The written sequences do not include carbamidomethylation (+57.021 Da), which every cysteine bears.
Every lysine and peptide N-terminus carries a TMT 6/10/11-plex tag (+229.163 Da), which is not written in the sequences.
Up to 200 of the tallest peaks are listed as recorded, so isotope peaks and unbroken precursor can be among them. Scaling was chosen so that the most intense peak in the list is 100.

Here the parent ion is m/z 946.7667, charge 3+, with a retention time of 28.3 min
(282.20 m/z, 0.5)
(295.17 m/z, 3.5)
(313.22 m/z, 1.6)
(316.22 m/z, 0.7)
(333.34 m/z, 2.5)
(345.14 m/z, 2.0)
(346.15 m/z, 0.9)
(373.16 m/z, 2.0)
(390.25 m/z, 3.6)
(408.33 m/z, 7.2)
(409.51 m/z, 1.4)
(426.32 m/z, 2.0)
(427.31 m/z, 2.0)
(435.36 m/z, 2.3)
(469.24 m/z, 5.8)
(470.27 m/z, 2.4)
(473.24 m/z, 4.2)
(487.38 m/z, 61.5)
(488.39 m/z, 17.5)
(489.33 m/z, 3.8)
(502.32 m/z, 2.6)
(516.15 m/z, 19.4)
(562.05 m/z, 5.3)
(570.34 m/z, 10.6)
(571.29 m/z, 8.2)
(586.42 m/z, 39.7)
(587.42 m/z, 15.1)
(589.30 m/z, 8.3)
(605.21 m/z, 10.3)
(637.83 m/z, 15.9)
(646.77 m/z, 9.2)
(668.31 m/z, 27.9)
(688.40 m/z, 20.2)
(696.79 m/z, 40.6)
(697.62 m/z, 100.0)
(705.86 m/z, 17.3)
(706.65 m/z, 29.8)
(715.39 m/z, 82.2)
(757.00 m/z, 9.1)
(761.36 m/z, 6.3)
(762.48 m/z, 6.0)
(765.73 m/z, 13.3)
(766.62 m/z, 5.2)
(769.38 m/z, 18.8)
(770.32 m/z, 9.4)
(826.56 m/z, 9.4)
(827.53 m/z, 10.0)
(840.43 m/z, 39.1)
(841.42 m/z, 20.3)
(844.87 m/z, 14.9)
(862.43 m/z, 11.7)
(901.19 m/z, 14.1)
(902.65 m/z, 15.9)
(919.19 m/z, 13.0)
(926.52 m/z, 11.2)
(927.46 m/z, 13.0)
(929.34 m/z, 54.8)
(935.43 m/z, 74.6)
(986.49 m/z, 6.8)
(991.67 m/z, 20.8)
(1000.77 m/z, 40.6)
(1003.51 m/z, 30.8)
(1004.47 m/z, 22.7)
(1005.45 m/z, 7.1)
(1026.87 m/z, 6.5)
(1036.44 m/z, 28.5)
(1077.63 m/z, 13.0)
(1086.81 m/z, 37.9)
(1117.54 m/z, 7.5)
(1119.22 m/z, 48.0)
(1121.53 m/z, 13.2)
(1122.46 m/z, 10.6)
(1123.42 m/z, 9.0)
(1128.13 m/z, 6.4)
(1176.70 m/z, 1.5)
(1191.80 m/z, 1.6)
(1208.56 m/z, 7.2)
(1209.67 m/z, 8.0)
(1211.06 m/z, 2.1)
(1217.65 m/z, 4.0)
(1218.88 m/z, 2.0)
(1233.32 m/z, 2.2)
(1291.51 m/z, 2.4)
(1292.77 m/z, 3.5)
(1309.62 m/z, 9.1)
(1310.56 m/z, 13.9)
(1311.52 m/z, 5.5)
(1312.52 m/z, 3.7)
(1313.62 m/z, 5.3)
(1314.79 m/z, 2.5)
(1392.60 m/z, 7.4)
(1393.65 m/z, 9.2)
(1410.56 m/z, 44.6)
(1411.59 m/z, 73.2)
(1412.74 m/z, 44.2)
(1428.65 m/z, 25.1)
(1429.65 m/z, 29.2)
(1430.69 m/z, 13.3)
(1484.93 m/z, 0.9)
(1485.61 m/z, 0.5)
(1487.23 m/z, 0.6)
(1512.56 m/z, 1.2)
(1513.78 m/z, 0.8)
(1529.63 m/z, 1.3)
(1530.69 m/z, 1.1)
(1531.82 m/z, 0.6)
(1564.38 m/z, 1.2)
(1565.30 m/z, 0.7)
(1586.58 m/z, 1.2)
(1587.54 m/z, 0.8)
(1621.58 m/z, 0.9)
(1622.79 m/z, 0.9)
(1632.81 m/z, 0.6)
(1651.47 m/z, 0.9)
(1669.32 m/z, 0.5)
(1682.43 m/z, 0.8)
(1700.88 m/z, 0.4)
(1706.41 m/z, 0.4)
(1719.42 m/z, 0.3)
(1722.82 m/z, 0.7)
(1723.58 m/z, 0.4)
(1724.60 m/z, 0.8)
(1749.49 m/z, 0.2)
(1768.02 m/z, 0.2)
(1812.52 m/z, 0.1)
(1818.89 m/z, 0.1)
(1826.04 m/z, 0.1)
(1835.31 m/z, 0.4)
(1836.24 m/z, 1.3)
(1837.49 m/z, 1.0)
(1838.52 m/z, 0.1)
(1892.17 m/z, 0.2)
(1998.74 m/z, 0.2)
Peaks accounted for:
y3 +GTR: 333.34
y4 +G: 390.25
y5 +P: 487.38
y6 +T[Phospho]: 668.31
y7 +T: 769.38
y8 +A: 840.43
y9 +Y: 1003.51
y9 2+: 502.32
y11 +TL: 1217.65
y12 2+ +G: 637.83
y14 +PG: 1428.65
y15 2+ +T: 765.73
b1 +D: 345.14
b2 +Q: 473.24
b3 +L: 586.42
b7: 1121.53
b8 +S: 1208.56
b9 +T: 1309.62
b10 +T: 1410.56
b14: 1722.82
y5-H2O: 469.24
y6-H3PO4: 570.34
y9-NH3: 986.49
y12-H3PO4: 1176.70
y13-H2O: 1313.62
b9-NH3: 1292.77
b10-H2O: 1392.60
b10-NH3: 1393.65
b22-H3PO4 2+: 1233.32
y14-H2O 2+ or b10 2+: 705.86
y5 13C: 488.39
b3 13C: 587.42
y7 13C: 770.32
y8 13C: 841.42
y9 13C: 1004.47
b7 13C: 1122.46
y13-H2O 13C: 1314.79
Best match: DQLPDCYSTTPGGTLYATT[Phospho]PGGTR [95%]
Modified residues: phosphorylation on T19 | Precursor error: +0.0 ppm | Bond coverage: 17 of 23 | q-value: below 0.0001 | Precursor neutral mass: 2837.278 Da | Residues whose order the peaks leave open: P4-Y7, P11-G12, G22-R24

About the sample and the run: Species of origin: Homo sapiens. The sample: strain: ALL-5 primary acute lymphoblastic leukemia cells; material: cells (G1 phase, elutriated); health: acute lymphoblastic leukemia; medium: Iscove's Modified Dulbecco's Medium with supplements; extract: phosphopeptide enriched (TiO2 and Fe-NTA). enzyme=trypsin. The spectra were recorded on Orbitrap Fusion Lumos. Fragment m/z values are accurate only to about 0.5.